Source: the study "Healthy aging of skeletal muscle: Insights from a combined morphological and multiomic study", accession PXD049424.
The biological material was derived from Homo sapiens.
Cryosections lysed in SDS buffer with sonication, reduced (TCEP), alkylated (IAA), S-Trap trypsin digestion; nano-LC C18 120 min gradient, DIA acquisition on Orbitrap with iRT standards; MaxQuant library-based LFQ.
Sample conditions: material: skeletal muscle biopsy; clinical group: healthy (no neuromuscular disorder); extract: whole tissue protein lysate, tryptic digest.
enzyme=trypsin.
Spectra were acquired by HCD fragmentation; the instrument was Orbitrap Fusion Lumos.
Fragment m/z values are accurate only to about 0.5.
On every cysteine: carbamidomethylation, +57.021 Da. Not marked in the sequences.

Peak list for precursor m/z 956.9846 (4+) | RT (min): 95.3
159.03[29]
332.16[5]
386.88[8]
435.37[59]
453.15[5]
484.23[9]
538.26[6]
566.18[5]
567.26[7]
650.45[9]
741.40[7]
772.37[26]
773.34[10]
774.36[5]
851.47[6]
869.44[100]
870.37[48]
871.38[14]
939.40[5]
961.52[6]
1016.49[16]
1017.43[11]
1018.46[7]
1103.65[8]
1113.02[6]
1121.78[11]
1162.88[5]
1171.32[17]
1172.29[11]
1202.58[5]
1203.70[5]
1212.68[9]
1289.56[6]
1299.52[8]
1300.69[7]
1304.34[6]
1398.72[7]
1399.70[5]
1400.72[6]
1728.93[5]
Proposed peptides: unidentified